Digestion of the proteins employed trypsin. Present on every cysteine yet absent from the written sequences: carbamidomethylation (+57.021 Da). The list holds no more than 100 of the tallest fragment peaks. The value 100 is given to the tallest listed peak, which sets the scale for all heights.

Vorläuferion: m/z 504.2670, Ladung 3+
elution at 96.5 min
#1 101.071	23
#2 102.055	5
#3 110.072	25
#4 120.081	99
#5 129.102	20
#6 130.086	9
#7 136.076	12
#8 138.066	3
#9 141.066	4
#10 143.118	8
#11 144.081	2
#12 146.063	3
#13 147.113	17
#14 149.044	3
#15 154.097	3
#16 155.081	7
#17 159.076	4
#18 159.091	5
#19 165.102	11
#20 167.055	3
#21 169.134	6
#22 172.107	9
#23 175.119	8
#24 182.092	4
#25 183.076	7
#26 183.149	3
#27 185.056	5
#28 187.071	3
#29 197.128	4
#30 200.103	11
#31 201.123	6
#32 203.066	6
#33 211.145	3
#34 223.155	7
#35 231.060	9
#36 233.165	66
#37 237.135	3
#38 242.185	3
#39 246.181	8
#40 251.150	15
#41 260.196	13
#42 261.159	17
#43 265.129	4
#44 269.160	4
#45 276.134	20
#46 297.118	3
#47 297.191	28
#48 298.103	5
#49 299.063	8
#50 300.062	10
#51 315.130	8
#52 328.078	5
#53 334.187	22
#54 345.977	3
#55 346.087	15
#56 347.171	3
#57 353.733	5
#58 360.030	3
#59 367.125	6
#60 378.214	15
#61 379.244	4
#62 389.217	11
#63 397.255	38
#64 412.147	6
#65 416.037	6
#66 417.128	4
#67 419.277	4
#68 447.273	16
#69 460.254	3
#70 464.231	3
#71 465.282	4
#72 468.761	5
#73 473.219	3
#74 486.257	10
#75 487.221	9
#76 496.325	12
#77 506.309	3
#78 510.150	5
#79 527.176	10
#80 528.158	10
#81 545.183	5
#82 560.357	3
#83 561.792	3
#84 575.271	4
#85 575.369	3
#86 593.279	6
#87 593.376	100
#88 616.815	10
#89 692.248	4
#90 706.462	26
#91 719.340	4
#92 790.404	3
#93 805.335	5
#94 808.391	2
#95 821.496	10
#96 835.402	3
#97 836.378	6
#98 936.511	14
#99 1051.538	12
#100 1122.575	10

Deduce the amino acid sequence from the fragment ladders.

The precursor ion (m/z 504.2670, charge 3+) has a neutral mass of 1509.779 Da.

y ions, from the C-terminus, starting at water plus a proton (19.018):
y1 147.113: +128.095 = K
y2 260.196: +113.083 = L/I
y3 397.255: +137.059 = H
y4 496.325: +99.070 = V
y5 593.376: +97.051 = P
y6 706.462: +113.086 = L/I
y8 936.511: +230.049 = maybe D + D
y9 1051.538: +115.027 = D
y10 1122.575: +71.037 = A
MH+ exceeds the last y ion by 388.21, corresponding to a gap, not read here

With a proton (1.007) as the starting point, the b ladder from the N-terminus reads:
b2 261.159: +260.152 = a gap that fits F + L/I (order open)
b3 389.217: +128.058 = Q
b4 460.254: +71.037 = A
b(n) 805.335: +345.081 = a gap, not read here

Partial sequence: {260.152}QAD{230.049}LPVHLK. L stands for leucine or isoleucine, which have the same mass.

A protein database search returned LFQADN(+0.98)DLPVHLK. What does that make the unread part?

LF accounts for the 260.152 gap (calc. 260.152).
N(+0.98)D accounts for the 230.049 gap (calc. 230.054).
Whole peptide: calculated 1509.783 Da, measured 1509.779.

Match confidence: 99%
Marked peaks: 101.07 imm(Q), 110.07 imm(H), 120.08 imm(F), 129.10 y1-H2O, 130.09 y1-NH3, 147.11 y1, 159.08 internal-AD-CO, 169.13 internal-PV-CO, 172.11 internal-QA-CO, 183.15 internal-LP-CO, 187.07 internal-AD, 197.13 internal-PV, 200.10 internal-QA, 203.07 internal-DN(+0.98)-CO, 211.15 internal-LP, 223.16 internal-HL-CO, 231.06 internal-DN(+0.98), 233.17 a2, 237.14 internal-VH, 242.19 y2-H2O, 251.15 internal-HL, 260.20 y2, 261.16 b2, 276.13 internal-FQ, 297.19 y5++, 315.13 internal-QAD, 334.19 internal-PVH, 346.09 internal-DN(+0.98)D, 347.17 internal-FQA, 353.73 y6++, 379.24 y3-H2O, 389.22 b3, 397.26 y3, 447.27 internal-LPVH, 460.25 b4, 468.76 y8++, 496.33 y4, 561.79 y10++, 593.38 y5, 616.82 y11-H2O++, 706.46 y6, 805.34 b7, 936.51 y8, 1051.54 y9, 1122.58 y10